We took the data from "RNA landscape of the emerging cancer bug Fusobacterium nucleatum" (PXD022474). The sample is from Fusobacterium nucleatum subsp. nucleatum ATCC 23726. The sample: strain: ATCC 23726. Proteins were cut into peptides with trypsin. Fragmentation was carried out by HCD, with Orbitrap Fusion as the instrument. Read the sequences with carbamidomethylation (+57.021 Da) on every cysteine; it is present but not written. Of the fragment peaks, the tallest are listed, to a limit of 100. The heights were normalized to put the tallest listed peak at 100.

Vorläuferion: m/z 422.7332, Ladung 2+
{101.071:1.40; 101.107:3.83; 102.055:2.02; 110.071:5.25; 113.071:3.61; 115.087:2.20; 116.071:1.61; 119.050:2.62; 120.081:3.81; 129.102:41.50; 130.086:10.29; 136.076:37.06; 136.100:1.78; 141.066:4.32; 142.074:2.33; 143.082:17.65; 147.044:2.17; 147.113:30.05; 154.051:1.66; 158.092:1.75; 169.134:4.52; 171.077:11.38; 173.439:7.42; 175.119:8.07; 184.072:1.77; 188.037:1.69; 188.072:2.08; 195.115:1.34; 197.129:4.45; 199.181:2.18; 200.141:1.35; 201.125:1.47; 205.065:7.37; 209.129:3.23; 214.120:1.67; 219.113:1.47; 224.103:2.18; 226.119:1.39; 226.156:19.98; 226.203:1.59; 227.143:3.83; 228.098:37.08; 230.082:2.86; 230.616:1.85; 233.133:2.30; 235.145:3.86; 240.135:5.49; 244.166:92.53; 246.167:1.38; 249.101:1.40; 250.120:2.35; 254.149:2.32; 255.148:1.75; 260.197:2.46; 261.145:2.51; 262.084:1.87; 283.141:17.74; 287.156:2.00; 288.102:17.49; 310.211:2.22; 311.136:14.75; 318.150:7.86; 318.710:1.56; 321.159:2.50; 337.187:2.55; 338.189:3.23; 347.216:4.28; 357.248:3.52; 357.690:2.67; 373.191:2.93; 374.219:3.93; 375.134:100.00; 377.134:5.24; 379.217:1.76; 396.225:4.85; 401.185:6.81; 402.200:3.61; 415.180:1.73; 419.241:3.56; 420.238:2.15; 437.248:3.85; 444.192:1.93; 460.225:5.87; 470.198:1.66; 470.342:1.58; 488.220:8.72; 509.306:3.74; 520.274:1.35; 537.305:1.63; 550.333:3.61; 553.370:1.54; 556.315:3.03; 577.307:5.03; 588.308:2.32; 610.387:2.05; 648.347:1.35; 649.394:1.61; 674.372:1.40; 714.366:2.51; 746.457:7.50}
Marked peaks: [(147.113, "y1 +K"), (244.166, "y2 +P"), (357.248, "y3 +I"), (171.077, "b2 +[Delta:H(2)C(2)]-SG"), (228.098, "b3 +G"), (375.134, "b4 +M[Oxidation]"), (488.220, "b5 +L"), (129.102, "y1-H2O"), (130.086, "y1-NH3"), (226.156, "y2-H2O"), (553.370, "y5-CH4SO"), (311.136, "b4-CH4SO"), (537.305, "b6-CH4SO"), (143.082, "a2"), (460.225, "a5"), (205.065, "int(GM[Oxidation])"), (262.084, "int(GGM[Oxidation])"), (318.150, "int(GM[Oxidation]L)"), (101.107, "immonium K")]
Likeliest peptide: [Delta:H(2)C(2)]-SGGM[Oxidation]LIPK - high
Bond coverage: 6 of 7
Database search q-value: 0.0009
Species: Fusobacterium nucleatum
Measured neutral mass: 843.452 Da
Order not fixed by the main ion series: S1-G2